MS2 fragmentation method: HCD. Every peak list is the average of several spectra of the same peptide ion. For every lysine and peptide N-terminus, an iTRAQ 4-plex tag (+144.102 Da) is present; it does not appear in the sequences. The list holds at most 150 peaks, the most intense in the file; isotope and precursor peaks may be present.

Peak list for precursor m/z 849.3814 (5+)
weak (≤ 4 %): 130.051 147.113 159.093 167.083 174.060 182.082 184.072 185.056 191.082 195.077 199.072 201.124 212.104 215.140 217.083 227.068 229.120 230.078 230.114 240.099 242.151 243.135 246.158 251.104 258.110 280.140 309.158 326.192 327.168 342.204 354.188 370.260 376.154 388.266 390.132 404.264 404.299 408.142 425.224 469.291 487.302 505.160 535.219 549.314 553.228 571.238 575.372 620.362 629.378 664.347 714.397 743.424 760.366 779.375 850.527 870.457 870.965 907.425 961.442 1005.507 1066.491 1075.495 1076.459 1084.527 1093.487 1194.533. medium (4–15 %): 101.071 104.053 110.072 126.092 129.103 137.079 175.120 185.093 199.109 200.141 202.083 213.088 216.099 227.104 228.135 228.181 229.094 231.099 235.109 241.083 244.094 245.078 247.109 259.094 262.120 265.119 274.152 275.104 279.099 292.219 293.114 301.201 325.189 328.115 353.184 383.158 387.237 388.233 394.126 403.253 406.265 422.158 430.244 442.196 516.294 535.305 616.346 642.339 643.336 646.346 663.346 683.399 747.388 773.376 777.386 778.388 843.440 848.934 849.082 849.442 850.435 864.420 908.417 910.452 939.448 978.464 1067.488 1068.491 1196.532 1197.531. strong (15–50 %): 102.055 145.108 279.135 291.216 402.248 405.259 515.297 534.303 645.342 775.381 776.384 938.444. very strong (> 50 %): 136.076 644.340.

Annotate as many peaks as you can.
291.22 [y1 +K]; 405.26 [y2 +N]; 534.30 [y3 +E]; 663.35 [y4 +E]; 864.42 [y6 +SN]; 978.46 [y7 +N]; 1093.49 [y8 +D]; 1194.53 [y9 +T]; 760.37 [y17 3+]; 274.15 [b1 +E]; 387.24 [b2 +L]; 515.30 [b3 +Q]; 644.34 [b4 +E]; 775.38 [b5 +M]; 938.44 [b6 +Y]; 1067.49 [b7 +E]; 1196.53 [b8 +E]; 388.23 [y2-NH3]; 516.29 [y3-H2O]; 645.34 [y4-H2O]; 961.44 [y7-NH3]; 1076.46 [y8-NH3]; 246.16 [a1]; 487.30 [a3]; 616.35 [a4]; 747.39 [a5]; 910.45 [a6]; 184.07 [int NS-H2O]; 199.07 [int TD-H2O]; 199.11 [int PT]; 200.14 [int NI-CO]; 202.08 [int NS]; 212.10 [int TQ-H2O]; 213.09 [int ET-H2O]; 215.14 [int IE-CO]; 216.10 [int QD-CO]; 217.08 [int TD]; 227.07 [int DE-H2O]; 228.14 [int NI]; 229.09 [int NN]; 230.08 [int DN]; 230.11 [int TQ]; 231.10 [int ET]; 240.10 [int QE-H2O]; 241.08 [int EE-H2O]; 242.15 [int LQ]; 243.14 [int IE]; 244.09 [int QD]; 245.08 [int DE]; 251.10 [int YD-CO]; 258.11 [int QE]; 259.09 [int EE]; 262.12 [int FN]; 265.12 [int YE-CO]; 275.10 [int YE-H2O]; 279.10 [int YD]; 293.11 [int YE]; 309.16 [int PTQ-H2O]; 327.17 [int PTQ]; 370.26 [int KP]; 390.13 [int EYD-H2O]; 394.13 [int YDD]; 402.25 [int EK]; 408.14 [int EYD]; 422.16 [int YEE]; 442.20 [int PTQD]; 571.24 [int PTQDE]; 629.38 [int NIEK]; 101.07 [Q immonium]; 102.06 [E immonium]; 104.05 [M immonium]; 136.08 [Y immonium]; 145.11 [tag ion]; 137.08 [Y immonium isotope]; 292.22 [y1 isotope]; 403.25 [int EK isotope]; 406.27 [y2 isotope]; 535.31 [y3 isotope]; 646.35 [y4-H2O isotope]; 664.35 [y4 isotope]; 776.38 [b5 isotope]; 777.39 [b5 2nd isotope]; 778.39 [b5 3rd isotope]; 939.45 [b6 isotope]; 1068.49 [b7 isotope]; 1197.53 [b8 isotope]

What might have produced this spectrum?
ELQEMYEEYDDFNNIEKPTQDETDNSNEENK [0.99]